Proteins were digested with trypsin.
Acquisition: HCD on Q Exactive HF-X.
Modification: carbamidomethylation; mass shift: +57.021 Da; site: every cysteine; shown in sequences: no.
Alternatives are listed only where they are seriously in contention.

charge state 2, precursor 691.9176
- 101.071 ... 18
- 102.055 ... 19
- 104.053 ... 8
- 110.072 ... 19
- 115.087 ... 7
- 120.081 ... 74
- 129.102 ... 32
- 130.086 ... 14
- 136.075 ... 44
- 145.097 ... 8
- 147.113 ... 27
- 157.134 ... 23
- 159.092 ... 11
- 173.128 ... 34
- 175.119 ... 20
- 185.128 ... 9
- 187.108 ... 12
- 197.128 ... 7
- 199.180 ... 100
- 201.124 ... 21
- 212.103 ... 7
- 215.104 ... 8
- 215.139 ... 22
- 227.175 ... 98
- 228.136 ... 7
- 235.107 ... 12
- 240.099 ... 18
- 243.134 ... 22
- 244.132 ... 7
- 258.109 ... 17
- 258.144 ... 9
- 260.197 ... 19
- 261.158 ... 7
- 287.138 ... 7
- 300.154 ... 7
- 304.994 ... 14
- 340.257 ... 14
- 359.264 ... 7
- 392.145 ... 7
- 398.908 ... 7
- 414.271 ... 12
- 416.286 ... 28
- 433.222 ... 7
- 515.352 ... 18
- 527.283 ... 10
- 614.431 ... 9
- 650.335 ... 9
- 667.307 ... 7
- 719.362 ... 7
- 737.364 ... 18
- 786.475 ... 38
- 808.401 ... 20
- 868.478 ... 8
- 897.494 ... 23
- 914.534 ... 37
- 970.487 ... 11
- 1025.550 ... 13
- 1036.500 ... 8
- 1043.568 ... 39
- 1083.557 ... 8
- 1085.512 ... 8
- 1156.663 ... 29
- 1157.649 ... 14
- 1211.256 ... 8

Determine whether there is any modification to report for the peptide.
No, there is none to report.

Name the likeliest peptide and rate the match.
#1 LLIEQGDVVGVLK | 99%

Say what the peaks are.
199.180  a2
227.175  b2
1043.568  y10
786.475  y8
914.534  y9
129.102  y1-H2O
1156.663  y11
416.286  y4
147.113  y1
897.494  y9-NH3
243.134  int IE
215.139  int IE-CO
102.055  imm(E)
260.197  y2
515.352  y5
101.071  imm(Q)
240.099  int EQ-H2O
258.109  int EQ
130.086  y1-NH3
340.257  b3
1025.550  y10-H2O
187.108  int DV-CO
614.431  y6
215.104  int DV
868.478  b8
359.264  y3

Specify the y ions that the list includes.
y1, y2, y3, y4, y5, y6, y8, y9, y10 and y11.

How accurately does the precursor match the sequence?
The m/z should be 691.9163 in theory, so the error is +1.9 ppm.

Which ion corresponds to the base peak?
The ion at m/z 199.180 is a2, corresponding to the first 2 residues (LL), charge 1+, minus CO.

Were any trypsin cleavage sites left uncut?
Zero missed sites.